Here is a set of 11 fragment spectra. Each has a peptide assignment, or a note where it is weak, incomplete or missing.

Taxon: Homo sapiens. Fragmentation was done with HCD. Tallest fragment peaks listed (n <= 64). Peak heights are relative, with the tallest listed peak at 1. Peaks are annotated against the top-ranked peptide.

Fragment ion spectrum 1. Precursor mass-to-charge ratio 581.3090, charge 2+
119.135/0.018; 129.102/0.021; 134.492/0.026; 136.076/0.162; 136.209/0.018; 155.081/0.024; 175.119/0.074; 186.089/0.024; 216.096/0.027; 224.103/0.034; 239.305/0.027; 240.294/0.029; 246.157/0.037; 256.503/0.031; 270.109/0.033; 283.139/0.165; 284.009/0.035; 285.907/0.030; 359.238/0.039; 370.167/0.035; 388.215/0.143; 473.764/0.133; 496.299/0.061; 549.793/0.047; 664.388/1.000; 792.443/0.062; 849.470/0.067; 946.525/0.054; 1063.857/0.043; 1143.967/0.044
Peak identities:
175.119 y1
246.157 y2
359.238 y3
496.299 y4
664.388 y6
792.443 y7
849.470 y8
946.525 y9
473.764 y9++
216.096 b3
370.167 b5
388.215 y7-NH3++
155.081 int. PG
186.089 int. GQ
283.139 int. PGQ
Plausible peptides: {"AGSPGQPAHLAR": "99%"}
Chemical formula: C49H80N18O15
Order not fixed by the main ion series: A1-S3, P7-A8

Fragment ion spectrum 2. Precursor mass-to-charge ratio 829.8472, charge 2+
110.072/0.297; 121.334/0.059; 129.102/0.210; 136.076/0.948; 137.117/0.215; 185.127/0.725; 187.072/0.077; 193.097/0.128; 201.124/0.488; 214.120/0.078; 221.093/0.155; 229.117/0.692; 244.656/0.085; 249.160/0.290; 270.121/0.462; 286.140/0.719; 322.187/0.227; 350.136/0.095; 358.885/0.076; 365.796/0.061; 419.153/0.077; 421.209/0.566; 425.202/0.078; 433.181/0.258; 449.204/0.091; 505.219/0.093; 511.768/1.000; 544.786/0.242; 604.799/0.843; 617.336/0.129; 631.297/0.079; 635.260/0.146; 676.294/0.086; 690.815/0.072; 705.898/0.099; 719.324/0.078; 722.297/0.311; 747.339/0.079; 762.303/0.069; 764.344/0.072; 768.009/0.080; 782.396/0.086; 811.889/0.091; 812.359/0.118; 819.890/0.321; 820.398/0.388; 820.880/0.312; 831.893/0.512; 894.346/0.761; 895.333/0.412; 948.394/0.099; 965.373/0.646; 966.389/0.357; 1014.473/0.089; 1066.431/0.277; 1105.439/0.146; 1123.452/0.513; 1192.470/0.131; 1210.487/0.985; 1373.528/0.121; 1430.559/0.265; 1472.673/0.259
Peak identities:
270.121 y2
433.181 y3
635.260 y5
722.297 y6
894.346 y8
965.373 y9
1066.431 y10
1123.452 y11
1210.487 y12
1373.528 y13
1430.559 y14
229.117 b2
286.140 b3
449.204 b4
1105.439 y11-H2O
1192.470 y12-H2O
676.294 b7-H2O
747.339 b8-H2O
201.124 a2
421.209 a4
187.072 int. EG
193.097 int. GY-CO
221.093 int. GY
350.136 int. EGY
110.072 immonium H
136.076 immonium Y
Plausible peptides: {"VEGYSGTAGDSMAYHN": "99%"}
Chemical formula: C69H99N19O27S
Order not fixed by the main ion series: V1-E2, G9-D10, M12-A13, H15-N16

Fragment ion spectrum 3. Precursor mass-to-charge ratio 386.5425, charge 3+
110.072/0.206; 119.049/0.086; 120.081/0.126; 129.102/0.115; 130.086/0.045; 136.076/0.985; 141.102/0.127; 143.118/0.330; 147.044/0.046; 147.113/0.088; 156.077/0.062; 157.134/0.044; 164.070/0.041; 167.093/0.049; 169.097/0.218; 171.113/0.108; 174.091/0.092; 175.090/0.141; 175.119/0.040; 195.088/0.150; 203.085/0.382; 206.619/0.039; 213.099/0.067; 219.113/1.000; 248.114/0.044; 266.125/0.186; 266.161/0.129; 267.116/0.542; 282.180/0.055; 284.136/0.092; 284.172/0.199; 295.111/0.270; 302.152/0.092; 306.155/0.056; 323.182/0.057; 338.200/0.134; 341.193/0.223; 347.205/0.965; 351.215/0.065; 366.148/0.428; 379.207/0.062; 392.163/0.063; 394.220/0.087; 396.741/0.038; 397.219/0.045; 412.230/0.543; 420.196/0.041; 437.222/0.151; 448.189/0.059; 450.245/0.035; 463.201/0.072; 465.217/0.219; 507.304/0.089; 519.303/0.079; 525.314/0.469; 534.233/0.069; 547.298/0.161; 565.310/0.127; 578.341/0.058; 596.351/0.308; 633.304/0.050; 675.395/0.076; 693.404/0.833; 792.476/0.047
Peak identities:
147.113 y1
284.172 y2
341.193 y3
412.230 y4
206.619 y4++
525.314 y5
596.351 y6
693.404 y7
347.205 y7++
792.476 y8
396.741 y8++
295.111 b2
366.148 b3
465.217 b4
633.304 b6
129.102 y1-H2O
130.086 y1-NH3
266.161 y2-H2O
323.182 y3-H2O
394.220 y4-H2O
267.116 a2
437.222 a4
141.102 int. PA-CO
143.118 int. AV-CO
167.093 int. GH-CO
169.097 int. PA
171.113 int. AV
175.090 int. MA-CO
195.088 int. GH
203.085 int. MA
266.125 int. AGH
282.180 int. PAL
302.152 int. MAV
379.207 int. LAGH
547.298 int. PALAGH
110.072 immonium H
136.076 immonium Y
Plausible peptides: {"YMAVPALAGHK": "99%"}
Chemical formula: C53H84N14O13S
Order not fixed by the main ion series: Y1-M2

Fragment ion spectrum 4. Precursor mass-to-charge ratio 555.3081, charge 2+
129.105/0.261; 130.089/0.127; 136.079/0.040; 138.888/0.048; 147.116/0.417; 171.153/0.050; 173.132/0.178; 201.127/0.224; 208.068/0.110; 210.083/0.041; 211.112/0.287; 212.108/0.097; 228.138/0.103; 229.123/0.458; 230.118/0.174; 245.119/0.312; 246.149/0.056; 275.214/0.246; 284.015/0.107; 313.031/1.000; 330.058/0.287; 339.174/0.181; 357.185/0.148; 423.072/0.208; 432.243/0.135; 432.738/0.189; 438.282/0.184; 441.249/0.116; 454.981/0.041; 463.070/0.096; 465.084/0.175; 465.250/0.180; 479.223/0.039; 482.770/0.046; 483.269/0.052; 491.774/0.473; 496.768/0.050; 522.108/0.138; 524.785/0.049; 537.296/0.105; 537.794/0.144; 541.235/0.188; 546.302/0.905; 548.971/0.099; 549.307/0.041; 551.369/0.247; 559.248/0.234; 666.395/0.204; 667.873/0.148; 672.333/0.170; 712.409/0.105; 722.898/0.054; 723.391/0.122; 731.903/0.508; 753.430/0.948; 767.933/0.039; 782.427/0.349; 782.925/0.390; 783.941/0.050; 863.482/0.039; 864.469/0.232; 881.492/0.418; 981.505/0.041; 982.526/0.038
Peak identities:
666.395 y5
881.492 y7
441.249 y7++
672.333 b5
863.482 y7-H2O
864.469 y7-NH3
432.738 y7-NH3++
546.302 parent-H2O++
136.079 immonium Y
Plausible peptides: {"[Acetyl]-WKSLDYKK": "85%", "other": "15%"}
Chemical formula: C53H80N12O14
Order not fixed by the main ion series: K2-S3, L4-D5, Y6-K8

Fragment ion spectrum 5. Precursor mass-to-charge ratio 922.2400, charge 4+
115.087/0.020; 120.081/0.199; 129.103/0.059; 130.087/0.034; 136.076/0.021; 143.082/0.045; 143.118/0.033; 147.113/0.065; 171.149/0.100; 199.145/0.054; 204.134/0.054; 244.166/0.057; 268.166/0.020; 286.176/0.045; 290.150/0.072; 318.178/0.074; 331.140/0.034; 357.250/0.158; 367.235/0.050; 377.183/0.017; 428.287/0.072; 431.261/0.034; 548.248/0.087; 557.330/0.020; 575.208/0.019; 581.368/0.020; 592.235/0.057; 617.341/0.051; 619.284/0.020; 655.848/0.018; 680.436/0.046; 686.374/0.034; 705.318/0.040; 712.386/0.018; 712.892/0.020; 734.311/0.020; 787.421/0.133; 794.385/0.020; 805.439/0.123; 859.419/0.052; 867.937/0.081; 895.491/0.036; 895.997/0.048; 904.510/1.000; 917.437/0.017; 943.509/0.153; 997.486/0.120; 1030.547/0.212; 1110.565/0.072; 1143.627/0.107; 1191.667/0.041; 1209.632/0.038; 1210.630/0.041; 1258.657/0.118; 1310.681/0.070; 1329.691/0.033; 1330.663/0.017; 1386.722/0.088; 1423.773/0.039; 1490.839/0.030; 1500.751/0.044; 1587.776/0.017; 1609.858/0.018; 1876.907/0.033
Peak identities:
147.113 y1
204.134 y2
318.178 y3
431.261 y4
617.341 y5
997.486 y8
1110.565 y9
1209.632 y10
1310.681 y11
655.848 y11++
1423.773 y12
712.386 y12++
1609.858 y14
805.439 y14++
904.510 y16++
129.103 y1-H2O
130.087 y1-NH3
895.491 y16-H2O++
895.997 y16-NH3++
171.149 int. VV-CO
199.145 int. VV
268.166 int. VVS-H2O
286.176 int. VVS
120.081 immonium F
136.076 immonium Y
712.892 y12++ M+1
1210.630 y10 M+1
Plausible peptides: {"[Acetyl]-AKTKPREEQYNSTFRVVSVLTVLHQDWLNGK": "90%"}
Chemical formula: C165H261N47O49
Order not fixed by the main ion series: A1-R15, S18-V19, H24-D26

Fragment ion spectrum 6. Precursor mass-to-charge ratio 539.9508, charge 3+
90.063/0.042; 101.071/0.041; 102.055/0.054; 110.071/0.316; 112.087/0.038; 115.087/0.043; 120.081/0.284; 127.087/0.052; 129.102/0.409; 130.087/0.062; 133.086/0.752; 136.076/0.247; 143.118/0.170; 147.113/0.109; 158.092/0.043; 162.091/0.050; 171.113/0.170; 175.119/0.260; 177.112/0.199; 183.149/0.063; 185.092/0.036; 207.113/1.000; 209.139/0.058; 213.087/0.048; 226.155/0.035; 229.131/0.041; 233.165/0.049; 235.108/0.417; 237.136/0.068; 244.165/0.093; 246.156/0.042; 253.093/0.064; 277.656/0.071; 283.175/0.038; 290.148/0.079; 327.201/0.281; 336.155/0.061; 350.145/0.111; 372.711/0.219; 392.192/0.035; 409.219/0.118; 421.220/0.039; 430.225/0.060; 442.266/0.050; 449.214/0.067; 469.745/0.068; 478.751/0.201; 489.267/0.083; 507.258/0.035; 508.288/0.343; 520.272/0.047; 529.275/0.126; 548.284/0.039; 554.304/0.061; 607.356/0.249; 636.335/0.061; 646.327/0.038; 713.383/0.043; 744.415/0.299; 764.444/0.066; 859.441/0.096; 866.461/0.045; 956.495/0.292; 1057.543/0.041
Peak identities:
175.119 y1
246.156 y2
409.219 y3
508.288 y4
607.356 y5
744.415 y6
372.711 y6++
859.441 y7
430.225 y7++
956.495 y8
478.751 y8++
1057.543 y9
529.275 y9++
646.327 y11++
158.092 y1-NH3
229.131 y2-NH3
392.192 y3-NH3
421.220 y7-H2O++
469.745 y8-H2O++
520.272 y9-H2O++
336.155 int. SFT
350.145 int. PDH
449.214 int. PDHV
548.284 int. PDHVV
110.071 immonium H
112.087 immonium R-NH3
120.081 immonium F
136.076 immonium Y
Plausible peptides: {"[Acetyl]-RKSFTPDHVVYAR": "90%"}
Chemical formula: C73H112N22O20
Order not fixed by the main ion series: R1-K2, S3-F4

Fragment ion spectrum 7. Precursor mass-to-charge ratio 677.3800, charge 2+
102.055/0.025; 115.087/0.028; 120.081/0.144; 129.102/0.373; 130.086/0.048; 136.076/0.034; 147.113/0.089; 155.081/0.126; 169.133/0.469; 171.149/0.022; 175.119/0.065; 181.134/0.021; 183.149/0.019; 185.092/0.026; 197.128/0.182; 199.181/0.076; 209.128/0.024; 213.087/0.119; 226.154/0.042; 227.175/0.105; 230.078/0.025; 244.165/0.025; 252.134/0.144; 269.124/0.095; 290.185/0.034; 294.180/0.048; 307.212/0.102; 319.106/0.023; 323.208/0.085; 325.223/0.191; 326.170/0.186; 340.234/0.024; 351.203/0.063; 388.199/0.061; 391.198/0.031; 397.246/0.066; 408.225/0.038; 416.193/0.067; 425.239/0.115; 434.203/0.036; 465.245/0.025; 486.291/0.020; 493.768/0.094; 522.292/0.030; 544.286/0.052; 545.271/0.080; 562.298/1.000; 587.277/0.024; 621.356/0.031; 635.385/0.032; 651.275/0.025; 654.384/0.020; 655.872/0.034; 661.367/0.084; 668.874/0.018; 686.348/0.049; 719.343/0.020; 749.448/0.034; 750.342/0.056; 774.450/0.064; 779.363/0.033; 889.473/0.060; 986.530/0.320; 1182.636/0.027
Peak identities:
147.113 y1
294.180 y2
408.225 y3
465.245 y4
562.298 y5
661.367 y6
774.450 y7
889.473 y8
986.530 y9
493.768 y9++
129.102 y1-H2O
130.086 y1-NH3
391.198 y3-NH3
545.271 y5-NH3
252.134 b2-NH3
351.203 b3-NH3
340.234 a3
155.081 int. PG
169.133 int. PV-CO
185.092 int. PD-CO
197.128 int. PV
213.087 int. PD
269.124 int. PGN
326.170 int. PDL
416.193 int. PGNF
425.239 int. VPDL
522.292 int. PVPDL
621.356 int. PVPDLV
120.081 immonium F
Plausible peptides: {"[Carbamyl]-KPVPDLVPGNFK": "98%"}
Chemical formula: C63H100N16O17
Order not fixed by the main ion series: K1-V3

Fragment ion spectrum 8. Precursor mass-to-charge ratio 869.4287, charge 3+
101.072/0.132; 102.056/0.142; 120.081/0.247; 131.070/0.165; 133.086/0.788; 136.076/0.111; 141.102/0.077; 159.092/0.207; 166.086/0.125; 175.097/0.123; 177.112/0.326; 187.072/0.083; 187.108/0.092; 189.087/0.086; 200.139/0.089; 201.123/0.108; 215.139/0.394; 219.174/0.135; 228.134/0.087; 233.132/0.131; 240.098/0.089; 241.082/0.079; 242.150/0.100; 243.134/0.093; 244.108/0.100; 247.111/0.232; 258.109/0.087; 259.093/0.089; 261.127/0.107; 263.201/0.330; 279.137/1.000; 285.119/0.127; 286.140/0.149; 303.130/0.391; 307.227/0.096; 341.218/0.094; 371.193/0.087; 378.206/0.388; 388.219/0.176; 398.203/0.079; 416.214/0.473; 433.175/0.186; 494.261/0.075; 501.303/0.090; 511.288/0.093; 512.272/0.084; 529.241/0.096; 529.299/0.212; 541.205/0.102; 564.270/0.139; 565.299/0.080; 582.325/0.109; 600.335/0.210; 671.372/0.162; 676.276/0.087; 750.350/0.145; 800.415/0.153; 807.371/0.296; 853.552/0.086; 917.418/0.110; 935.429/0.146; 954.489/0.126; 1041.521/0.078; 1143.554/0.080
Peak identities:
279.137 y2
378.206 y3
564.270 y5
750.350 y6
807.371 y7
935.429 y8
189.087 b2
303.130 b3
416.214 b4
529.299 b5
600.335 b6
671.372 b7
800.415 b8
215.139 y2-CH4SO
261.127 y2-H2O
917.418 y8-H2O
285.119 b3-H2O
398.203 b4-H2O
511.288 b5-H2O
512.272 b5-NH3
582.325 b6-H2O
954.489 b10-H2O
1041.521 b11-H2O
388.219 a4
501.303 a5
187.072 int. GE
200.139 int. NL-CO
201.123 int. SL
228.134 int. NL
240.098 int. EQ-H2O
241.082 int. EE-H2O
242.150 int. QL
243.134 int. LE
244.108 int. GW
247.111 int. VM[Oxidation]
258.109 int. EQ
259.093 int. EE
286.140 int. GEV
341.218 int. NLL
371.193 int. EQL
433.175 int. GEVM[Oxidation]
101.072 immonium Q
102.056 immonium E
159.092 immonium W
Plausible peptides: {"STNLLAAETASLEEQLQGWGEVM[Oxidation]L": "99%"}
Chemical formula: C112H180N28O41S
Order not fixed by the main ion series: S1-T2, T9-L16, G20-E21, M23-L24

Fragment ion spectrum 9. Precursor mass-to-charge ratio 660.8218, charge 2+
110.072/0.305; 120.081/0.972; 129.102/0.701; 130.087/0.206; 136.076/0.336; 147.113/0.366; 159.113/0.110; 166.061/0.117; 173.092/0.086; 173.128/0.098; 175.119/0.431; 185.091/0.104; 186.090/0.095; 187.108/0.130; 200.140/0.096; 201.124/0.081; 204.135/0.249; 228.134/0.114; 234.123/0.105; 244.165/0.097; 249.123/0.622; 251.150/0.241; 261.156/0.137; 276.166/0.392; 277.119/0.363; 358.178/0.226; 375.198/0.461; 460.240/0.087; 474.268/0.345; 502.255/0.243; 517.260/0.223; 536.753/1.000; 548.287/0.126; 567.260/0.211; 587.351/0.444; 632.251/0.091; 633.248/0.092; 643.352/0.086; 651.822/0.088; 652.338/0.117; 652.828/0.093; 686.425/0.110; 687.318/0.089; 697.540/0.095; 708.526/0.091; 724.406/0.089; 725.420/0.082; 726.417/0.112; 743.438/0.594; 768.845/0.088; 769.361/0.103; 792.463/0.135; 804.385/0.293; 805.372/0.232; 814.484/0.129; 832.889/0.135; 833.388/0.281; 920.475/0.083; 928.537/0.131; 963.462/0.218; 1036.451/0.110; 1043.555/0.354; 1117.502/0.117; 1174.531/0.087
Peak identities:
147.113 y1
261.156 y2
375.198 y3
474.268 y4
587.351 y5
686.425 y6
743.438 y7
814.484 y8
928.537 y9
1043.555 y10
277.119 b2
129.102 y1-H2O
130.087 y1-NH3
358.178 y3-NH3
726.417 y7-NH3
249.123 a2
651.822 parent-NH3++
228.134 int. AGV
120.081 immonium F
Plausible peptides: {"FEDNAGVIVNNK picked at isotope +1": "80%", "FEDN[Deamidated]AGVIVNNK": "5%"}

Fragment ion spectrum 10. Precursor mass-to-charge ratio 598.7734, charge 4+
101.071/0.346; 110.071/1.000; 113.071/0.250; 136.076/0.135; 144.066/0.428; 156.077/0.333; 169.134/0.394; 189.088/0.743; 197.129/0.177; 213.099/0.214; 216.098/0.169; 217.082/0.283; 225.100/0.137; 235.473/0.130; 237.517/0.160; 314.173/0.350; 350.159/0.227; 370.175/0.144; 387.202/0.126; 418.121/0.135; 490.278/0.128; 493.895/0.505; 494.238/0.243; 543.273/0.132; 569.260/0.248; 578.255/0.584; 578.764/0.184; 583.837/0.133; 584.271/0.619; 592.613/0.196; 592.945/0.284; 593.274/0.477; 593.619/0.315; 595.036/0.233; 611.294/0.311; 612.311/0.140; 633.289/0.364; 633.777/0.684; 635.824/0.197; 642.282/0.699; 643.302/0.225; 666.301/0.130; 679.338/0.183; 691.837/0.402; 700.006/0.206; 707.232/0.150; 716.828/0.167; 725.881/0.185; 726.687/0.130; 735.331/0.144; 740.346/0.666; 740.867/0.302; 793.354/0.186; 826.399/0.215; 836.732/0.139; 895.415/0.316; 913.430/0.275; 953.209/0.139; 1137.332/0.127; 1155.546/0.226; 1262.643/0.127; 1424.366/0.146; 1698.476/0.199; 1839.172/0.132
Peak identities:
156.077 y1
213.099 y2
350.159 y3
578.255 y11++
642.282 y12++
740.346 y14++
493.895 y14+++
217.082 b2
370.175 b7++
633.289 y12-H2O++
633.777 y12-NH3++
593.274 b6-H2O
189.088 a2
169.134 int. PV-CO
197.129 int. PV
216.098 int. QS
225.100 int. SH
101.071 immonium Q
110.071 immonium H
Plausible peptides: {"DTASHVQSSPVQSDSSTAKEHGH": "90%"}
Chemical formula: C96H150N32O40
Order not fixed by the main ion series: D1-T2, A3-Q7, P10-V11, S13-E20

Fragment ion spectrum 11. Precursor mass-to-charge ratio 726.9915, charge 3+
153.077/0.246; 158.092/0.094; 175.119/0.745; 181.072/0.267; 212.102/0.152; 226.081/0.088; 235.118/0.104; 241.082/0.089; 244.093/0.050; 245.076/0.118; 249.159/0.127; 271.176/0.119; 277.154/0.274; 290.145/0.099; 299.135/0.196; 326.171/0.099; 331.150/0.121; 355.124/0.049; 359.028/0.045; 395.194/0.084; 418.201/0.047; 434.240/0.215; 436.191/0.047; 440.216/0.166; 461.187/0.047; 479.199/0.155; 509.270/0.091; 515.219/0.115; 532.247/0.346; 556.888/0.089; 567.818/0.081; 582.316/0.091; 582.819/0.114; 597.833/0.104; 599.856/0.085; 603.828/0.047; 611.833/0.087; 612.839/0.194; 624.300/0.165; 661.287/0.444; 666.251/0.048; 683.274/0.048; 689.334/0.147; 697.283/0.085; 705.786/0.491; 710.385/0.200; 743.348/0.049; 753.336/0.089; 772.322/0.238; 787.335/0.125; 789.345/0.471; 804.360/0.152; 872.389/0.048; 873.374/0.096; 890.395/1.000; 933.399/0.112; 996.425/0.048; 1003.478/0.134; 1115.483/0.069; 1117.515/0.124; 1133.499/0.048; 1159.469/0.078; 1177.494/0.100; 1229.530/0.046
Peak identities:
175.119 y1
290.145 y2
418.201 y3
532.247 y4
661.287 y5
331.150 y5++
789.345 y6
890.395 y7
1003.478 y8
1117.515 y9
181.072 b1
479.199 b4
689.334 b6
804.360 b7
933.399 b8
158.092 y1-NH3
515.219 y4-NH3
772.322 y6-NH3
872.389 y7-H2O
873.374 y7-NH3
1229.530 y10-NH3
461.187 b4-H2O
787.335 b7-NH3
1159.469 b10-NH3
153.077 a1
212.102 int. PN
226.081 int. EN-H2O
244.093 int. EN
245.076 int. DE
299.135 int. PNS
326.171 int. PLD
509.270 int. PNSPL
624.300 int. PNSPLD
Plausible peptides: {"[Carbamyl]-HPNSPLDEENLTQENQDR": "99%"}
Chemical formula: C87H135N29O37
Order not fixed by the main ion series: P2-S4, P5-L6